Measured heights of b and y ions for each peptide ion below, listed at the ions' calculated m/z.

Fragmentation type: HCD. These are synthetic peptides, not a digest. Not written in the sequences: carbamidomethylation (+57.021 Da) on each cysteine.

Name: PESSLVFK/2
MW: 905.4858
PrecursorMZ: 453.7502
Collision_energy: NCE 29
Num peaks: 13
147.113 38 y1
227.103 50 b2
294.181 65 y2
314.135 17 b3
393.250 15 y3
401.167 8 b4
506.334 3 y4
514.251 21 b5
593.366 9 y5
613.319 18 b6
680.398 100 y6
760.388 1 b7
809.440 88 y7

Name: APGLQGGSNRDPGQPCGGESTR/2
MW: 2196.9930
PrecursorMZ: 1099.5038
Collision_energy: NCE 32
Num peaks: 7
175.119 7 y1
363.199 7 y3
863.368 10 y8
1015.459 14 y20++
1053.507 90 b11
1145.500 100 y11
1335.640 7 b14

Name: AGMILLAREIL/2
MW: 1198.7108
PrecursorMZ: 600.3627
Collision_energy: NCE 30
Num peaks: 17
132.102 5 y1
245.186 8 y2
260.106 45 b3
373.190 30 b4
413.752 5 b8++
478.273 3 b9++
486.274 17 b5
530.330 10 y4
599.359 3 b6
601.367 45 y5
714.451 71 y6
826.497 6 b8
827.535 100 y7
940.619 22 y8
955.539 34 b9
1068.623 8 b10
1071.659 3 y9

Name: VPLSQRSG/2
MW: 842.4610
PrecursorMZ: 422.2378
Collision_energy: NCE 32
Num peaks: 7
197.128 10 b2
319.172 2 y3
372.704 62 y7++
447.231 7 y4
534.263 100 y5
647.347 91 y6
744.400 47 y7

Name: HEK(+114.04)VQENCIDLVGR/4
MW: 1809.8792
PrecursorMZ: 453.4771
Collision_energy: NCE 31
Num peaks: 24
166.108 2 y3++
175.119 17 y1
222.650 3 y4++
232.140 52 y2
246.129 5 b5+++
267.109 7 b2
304.661 5 b4++
331.209 73 y3
368.690 6 b5++
380.501 3 b8+++
433.212 8 b6++
444.293 62 y4
490.233 27 b7++
509.247 6 b3
559.320 100 y5
570.249 39 b8++
608.315 11 b4
626.791 1 b9++
672.404 4 y6
684.304 7 b10++
736.374 10 b5
865.416 8 b6
979.459 6 b7
1139.490 1 b8